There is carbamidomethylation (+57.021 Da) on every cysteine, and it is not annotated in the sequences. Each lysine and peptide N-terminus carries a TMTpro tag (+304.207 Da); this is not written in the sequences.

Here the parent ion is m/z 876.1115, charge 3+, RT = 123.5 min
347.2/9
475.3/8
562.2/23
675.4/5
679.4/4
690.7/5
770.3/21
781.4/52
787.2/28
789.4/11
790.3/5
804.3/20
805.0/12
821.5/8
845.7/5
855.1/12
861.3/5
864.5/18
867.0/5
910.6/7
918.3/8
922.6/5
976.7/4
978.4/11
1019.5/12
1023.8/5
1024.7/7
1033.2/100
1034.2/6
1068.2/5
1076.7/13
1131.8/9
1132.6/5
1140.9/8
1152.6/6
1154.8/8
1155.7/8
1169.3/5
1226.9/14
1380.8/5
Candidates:
1) SATSGLTTEDLNLTENISQGDR	0.99
Modified residues: only the fixed ones | Molecular formula: C101[13C]7H181N29[15N]2O44 | Theoretical neutral mass: 2625.3054 Da | Explained intensity: 57% | Backbone bonds with an ion: 13 of 21 | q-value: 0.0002 | Source protein: Centrosomal protein of 290 kDa (CEP290, O15078) | Location: 567-588 | Taxon: Homo sapiens | Neutral mass: 2625.313 Da
Fragment ions:
* 1033.2 = b17 2+
* 562.2 = y5
* 804.3 = b13 2+
* 1226.9 = b21 2+
* 1076.7 = b18 2+
* 1019.5 = y9
* 855.1 = b14 2+
* 789.4 = y7
* 347.2 = y3
* 1131.8 = b19-H2O 2+
* 918.3 = y8
* 475.3 = y4
* 821.5 = b6
* 910.6 = b15-H2O 2+
* 1152.6 = b9
* 1169.3 = b20 2+
* 1380.8 = b11
* 675.4 = y6
* 790.3 = y7 iso1
* 922.6 = b7
* 976.7 = b16 2+

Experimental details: Source organism: Homo sapiens. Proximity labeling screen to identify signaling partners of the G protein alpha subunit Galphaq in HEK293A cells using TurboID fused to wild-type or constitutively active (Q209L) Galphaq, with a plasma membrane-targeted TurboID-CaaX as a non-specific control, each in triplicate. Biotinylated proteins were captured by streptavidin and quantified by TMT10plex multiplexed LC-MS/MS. Conditions of this sample: strain: HEK293A; material: cells; extract: streptavidin pulldown of biotinylated proteins; multiplexed conditions: Galphaq(Q209L)-TurboID, Galphaq(wild type)-TurboID, TurboID-CaaX control. Proteins were subjected to digestion with trypsin. Instrument used: Orbitrap Fusion. Fragmentation used: CID. Low-resolution MS/MS; allow 0.5 m/z on fragment masses.